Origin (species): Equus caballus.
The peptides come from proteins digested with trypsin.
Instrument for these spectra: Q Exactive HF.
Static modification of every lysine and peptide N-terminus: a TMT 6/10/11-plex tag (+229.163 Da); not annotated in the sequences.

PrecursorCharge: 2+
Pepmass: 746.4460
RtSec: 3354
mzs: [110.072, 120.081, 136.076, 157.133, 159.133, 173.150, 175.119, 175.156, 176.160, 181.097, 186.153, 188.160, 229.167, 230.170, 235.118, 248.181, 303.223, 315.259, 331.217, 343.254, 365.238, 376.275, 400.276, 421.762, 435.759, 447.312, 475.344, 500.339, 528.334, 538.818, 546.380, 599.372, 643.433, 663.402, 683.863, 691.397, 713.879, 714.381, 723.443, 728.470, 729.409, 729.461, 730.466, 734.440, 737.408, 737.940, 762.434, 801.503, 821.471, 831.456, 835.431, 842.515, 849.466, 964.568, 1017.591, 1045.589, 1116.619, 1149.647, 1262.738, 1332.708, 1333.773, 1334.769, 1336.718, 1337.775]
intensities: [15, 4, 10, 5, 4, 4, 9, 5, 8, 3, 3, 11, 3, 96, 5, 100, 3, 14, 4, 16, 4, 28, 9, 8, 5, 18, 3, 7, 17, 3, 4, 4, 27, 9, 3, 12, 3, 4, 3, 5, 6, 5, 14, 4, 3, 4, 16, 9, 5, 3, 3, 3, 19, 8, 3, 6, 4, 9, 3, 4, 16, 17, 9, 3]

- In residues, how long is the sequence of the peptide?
  Length: 10 residues.

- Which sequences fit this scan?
  * LGQYASPVAK | very high

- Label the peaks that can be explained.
  136.076 Imm-Y
230.170 tag ion
315.259 a1
343.254 b1
376.275 y1
400.276 b2
447.312 y2
500.339 a3
528.334 b3
546.380 y3
643.433 y4
663.402 a4
691.397 b4
730.466 y5
734.440 a5
737.940 prec-NH3++
762.434 b5
801.503 y6
821.471 a6
831.456 b6-H2O
849.466 b6
964.568 y7
1017.591 a8
1045.589 b8
1116.619 b9
1149.647 y9

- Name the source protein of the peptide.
  C4a anaphylatoxin (LOC100059239, A0A9L0R7H5), residues 691 to 700.

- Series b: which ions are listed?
  b1, b2, b3, b4, b5, b6, b8 and b9.